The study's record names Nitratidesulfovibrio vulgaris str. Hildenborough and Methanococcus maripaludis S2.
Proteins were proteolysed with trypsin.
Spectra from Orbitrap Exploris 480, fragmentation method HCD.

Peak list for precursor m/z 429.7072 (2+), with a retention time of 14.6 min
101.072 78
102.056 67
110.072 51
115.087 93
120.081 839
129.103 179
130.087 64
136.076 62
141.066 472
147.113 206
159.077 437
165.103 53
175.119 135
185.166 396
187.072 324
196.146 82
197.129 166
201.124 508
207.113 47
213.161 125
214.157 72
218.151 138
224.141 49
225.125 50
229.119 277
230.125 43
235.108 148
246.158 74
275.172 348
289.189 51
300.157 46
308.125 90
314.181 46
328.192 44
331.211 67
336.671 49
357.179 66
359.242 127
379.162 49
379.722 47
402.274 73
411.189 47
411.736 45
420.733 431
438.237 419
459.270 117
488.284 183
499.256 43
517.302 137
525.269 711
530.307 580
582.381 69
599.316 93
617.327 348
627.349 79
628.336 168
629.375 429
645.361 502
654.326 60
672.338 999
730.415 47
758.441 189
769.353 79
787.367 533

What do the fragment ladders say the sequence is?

The precursor ion at m/z 429.7072 carries charge 2+, so its neutral mass is 857.400 Da.

y series (read from the C-terminus; start 19.018, water plus a proton):
y1 147.113: +128.095 = K
y2 218.151: +71.038 = A
y3 275.172: +57.021 = G
y4 438.237: +163.065 = Y
y5 525.269: +87.032 = S
y6 672.338: +147.069 = F
y7 787.367: +115.029 = D
Beyond the last y ion, up to the whole peptide (MH+): 71.04 = A

Peptide matched to the spectrum: ADFSYGAK, computed mass 857.392 Da.

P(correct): 0.99
Marked peaks: imm(F) = 120.081, y1-H2O = 129.103, y1-NH3 = 130.087, imm(Y) = 136.076, y1 = 147.113, a2 = 159.077, b2 = 187.072, y2-NH3 = 201.124, internal FS-CO = 207.113, y2 = 218.151, internal FS = 235.108, y3 = 275.172, internal SYG = 308.125, y6^2+ = 336.671, internal SYGA = 379.162, y4 = 438.237, y5 = 525.269, y6-H2O = 654.326, y6 = 672.338, y7-H2O = 769.353, y7 = 787.367
Probably co-isolated: VLQDLAAK, 2+, precursor 429.26. Ions: b2 = 213.161, y3 = 289.189, y4 = 402.274, y5 = 517.302, y6 = 645.361, y7 = 758.441